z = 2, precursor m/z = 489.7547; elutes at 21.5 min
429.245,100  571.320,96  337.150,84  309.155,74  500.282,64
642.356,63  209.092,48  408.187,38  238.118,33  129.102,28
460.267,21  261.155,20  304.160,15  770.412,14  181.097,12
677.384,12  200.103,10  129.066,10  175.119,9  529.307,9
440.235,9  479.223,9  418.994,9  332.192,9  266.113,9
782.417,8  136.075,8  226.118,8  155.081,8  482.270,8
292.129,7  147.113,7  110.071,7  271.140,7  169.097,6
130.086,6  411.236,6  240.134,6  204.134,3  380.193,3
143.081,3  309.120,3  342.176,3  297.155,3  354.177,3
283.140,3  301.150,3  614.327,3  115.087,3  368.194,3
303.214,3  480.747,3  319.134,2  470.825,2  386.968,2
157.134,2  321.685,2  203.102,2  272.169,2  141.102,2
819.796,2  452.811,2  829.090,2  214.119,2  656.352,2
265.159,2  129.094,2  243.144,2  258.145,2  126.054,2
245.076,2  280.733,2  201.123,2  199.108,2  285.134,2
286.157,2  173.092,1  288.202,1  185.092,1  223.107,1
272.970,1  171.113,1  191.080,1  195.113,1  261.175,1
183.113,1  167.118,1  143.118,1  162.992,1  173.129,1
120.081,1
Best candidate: [-17.0265]-QPGAAAAPAGGK
P(correct): 99%
Also possible: none close
Modified residues: cyclisation to pyroglutamate on the N-terminus
Chemical formula: C42H67N13O14
Error: +1.8 ppm
Cleavages seen: 10 of 11
Protein match: SWI/SNF-related matrix-associated actin-dependent regulator of chromatin subfamily E member 1-related (HMG20B, Q9P0W2)
Protein positions: 7-18
Observed mass: 977.495 Da
Annotation: 147.113 -> y1 +K; 204.134 -> y2 +G; 261.155 -> y3 +G; 332.192 -> y4 +A; 429.245 -> y5 +P; 500.282 -> y6 +A; 571.320 -> y7 +A; 642.356 -> y8 +A; 321.685 -> y8 2+; 770.412 -> y10 +GA; 209.092 -> b2 +[-17.0265]-QP; 266.113 -> b3 +G; 337.150 -> b4 +A; 408.187 -> b5 +A; 479.223 -> b6 +A; 129.102 -> y1-H2O; 130.086 -> y1-NH3; 243.144 -> y3-H2O; 191.080 -> b2-H2O; 181.097 -> a2; 238.118 -> a3; 309.155 -> a4; 380.193 -> a5; 480.747 -> p-H2O 2+; 115.087 -> internal-AA-CO; 129.066 -> internal-GA; 141.102 -> internal-AP-CO; 143.081 -> internal-AA; 155.081 -> internal-PG; 169.097 -> internal-AP; 200.103 -> internal-GAA; 214.119 -> internal-AAA; 226.118 -> internal-PGA; 240.134 -> internal-AAP; 271.140 -> internal-GAAA; 283.140 -> internal-PAGG; 297.155 -> internal-PGAA; 368.194 -> internal-PGAAA

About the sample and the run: The origin of the sample is Homo sapiens. Proteins were digested with trypsin. Fragmentation was done with HCD.